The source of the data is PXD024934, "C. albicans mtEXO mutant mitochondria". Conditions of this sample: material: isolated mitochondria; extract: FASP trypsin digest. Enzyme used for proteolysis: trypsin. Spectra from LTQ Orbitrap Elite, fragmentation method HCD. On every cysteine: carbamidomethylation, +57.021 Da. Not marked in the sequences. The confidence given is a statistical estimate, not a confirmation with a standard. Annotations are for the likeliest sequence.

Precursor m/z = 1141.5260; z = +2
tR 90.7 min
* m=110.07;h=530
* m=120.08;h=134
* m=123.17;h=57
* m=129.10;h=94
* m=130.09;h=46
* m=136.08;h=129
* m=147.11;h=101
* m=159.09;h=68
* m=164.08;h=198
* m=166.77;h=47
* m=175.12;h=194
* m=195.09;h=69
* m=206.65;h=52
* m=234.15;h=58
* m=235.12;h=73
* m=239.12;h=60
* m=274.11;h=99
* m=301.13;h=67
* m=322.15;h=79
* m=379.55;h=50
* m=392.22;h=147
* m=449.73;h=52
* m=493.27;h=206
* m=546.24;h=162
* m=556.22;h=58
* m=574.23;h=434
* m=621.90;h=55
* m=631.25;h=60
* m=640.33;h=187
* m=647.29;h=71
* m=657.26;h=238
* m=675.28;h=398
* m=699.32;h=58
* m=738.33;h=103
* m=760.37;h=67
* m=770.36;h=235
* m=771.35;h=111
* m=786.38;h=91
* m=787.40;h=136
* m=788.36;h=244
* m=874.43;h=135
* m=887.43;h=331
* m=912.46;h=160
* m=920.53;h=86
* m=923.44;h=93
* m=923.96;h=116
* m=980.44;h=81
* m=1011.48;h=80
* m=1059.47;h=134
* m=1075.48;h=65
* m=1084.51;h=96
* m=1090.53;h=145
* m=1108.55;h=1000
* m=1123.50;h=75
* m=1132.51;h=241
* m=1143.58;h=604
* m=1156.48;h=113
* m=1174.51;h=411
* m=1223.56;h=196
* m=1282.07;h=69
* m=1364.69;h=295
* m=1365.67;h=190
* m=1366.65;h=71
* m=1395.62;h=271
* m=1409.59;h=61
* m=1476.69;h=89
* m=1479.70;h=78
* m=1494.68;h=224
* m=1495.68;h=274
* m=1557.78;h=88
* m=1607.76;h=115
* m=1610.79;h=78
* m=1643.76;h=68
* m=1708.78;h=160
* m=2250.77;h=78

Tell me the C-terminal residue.
K (lysine).

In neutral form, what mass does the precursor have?
It is 2281.037 Da, since (m/z − 1.00728) × 2 gives that value.

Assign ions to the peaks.
147.11 y1, 234.15 y2, 392.22 y4, 493.27 y5, 640.33 y6, 787.40 y7, 874.43 y8, 1011.48 y9, 1108.55 y10, 1223.56 y11, 1395.62 y13, 1494.68 y14, 1607.76 y15, 1708.78 y16, 923.44 y17++, 274.11 b3, 574.23 b5, 675.28 b6, 788.36 b7, 887.43 b8, 1059.47 b10, 1174.51 b11, 129.10 y1-H2O, 130.09 y1-NH3, 1090.53 y10-H2O, 1476.69 y14-H2O, 1075.48 y20-NH3++, 556.22 b5-H2O, 657.26 b6-H2O, 770.36 b7-H2O, 1156.48 b11-H2O, 546.24 a5, 647.29 a6, 760.37 a7, 1132.51 precursor-H2O++, 235.12 int PH, 239.12 int HT, 301.13 int YH, 322.15 int PHS, 110.07 imm H, 120.08 imm F, 136.08 imm Y, 1495.68 y14 isotope

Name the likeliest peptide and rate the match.
N(deam)GTYHTIVGDDPHSFFTGTSK (prob. 0.98)

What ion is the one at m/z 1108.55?
m/z 1108.55 is assigned as y10, that is, the last 10 residues (PHSFFTGTSK), charge 1+.